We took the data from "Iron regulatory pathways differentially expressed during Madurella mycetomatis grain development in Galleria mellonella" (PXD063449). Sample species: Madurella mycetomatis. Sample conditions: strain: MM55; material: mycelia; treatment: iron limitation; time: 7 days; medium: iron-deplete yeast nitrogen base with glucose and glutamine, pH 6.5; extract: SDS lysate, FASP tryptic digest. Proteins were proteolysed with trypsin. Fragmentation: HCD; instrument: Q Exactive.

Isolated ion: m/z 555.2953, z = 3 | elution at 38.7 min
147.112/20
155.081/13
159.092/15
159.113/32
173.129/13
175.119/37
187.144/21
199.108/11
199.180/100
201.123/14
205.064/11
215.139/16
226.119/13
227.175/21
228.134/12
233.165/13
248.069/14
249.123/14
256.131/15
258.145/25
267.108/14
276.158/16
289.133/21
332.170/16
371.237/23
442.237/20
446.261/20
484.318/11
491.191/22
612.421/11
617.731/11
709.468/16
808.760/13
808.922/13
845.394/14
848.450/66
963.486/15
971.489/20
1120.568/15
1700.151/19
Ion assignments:
| m/z | ion |
|---|---|
| 147.112 | y1 |
| 199.180 | a2 |
| 227.175 | b2 |
| 256.131 | int. PSA |
| 258.145 | y2-H2O |
| 276.158 | y2 |
| 446.261 | y4 |
| 491.191 | int. SC(+57.02)KD |
| 848.450 | y8 |
Possible identities:
  LIVSC(+57.02)KDPSAFGLEK (prob. 90%)
Mass error: -0.6 ppm
Bonds covered: 5 of 14
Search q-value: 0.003
Stretches of unproven order: V3-D7, P8-F11, G12-L13